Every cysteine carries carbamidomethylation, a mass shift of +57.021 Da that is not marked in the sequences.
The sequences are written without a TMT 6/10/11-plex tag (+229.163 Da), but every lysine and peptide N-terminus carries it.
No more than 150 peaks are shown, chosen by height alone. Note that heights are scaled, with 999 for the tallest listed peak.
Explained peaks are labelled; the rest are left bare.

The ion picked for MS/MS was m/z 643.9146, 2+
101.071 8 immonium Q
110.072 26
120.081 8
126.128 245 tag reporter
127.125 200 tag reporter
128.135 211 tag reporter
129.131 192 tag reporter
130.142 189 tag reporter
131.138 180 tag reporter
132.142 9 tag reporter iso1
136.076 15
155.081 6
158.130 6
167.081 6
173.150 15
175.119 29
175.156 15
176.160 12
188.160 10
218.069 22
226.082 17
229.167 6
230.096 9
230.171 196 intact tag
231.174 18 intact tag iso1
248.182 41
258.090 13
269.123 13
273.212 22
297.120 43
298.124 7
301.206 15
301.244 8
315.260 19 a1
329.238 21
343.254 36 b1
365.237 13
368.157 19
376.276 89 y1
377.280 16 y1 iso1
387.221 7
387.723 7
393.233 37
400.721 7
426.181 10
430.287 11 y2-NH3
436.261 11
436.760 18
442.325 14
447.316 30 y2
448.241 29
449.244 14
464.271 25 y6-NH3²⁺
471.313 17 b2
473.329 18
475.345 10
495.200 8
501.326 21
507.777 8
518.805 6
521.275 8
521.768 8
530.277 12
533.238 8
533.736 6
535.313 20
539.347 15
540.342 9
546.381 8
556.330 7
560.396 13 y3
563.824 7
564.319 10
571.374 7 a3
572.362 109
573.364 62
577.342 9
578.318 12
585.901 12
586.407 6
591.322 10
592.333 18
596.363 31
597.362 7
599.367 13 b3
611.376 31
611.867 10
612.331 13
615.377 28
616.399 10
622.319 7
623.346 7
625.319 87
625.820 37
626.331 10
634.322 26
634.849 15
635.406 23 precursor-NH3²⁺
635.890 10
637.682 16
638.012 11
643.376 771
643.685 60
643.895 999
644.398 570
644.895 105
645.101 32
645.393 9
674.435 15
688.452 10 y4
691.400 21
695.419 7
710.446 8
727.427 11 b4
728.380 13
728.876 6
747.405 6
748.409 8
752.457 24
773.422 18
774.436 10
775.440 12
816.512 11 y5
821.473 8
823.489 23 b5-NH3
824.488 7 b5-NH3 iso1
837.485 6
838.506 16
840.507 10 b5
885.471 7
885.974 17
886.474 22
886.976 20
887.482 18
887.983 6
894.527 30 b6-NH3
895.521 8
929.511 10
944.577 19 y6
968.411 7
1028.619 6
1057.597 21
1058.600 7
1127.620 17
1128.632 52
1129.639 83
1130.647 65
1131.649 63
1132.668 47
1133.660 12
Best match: IQQQLAK
P(correct): 0.99
Other contenders: none found
Theoretical neutral mass: 1285.8124 Da | Organism: Rattus norvegicus | Order not shown by the fragments: none

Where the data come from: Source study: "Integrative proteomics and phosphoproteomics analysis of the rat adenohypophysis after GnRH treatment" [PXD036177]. The biological source of the sample is Rattus norvegicus. The sample was digested using trypsin. MS2 spectra: HCD, acquired on Q Exactive HF.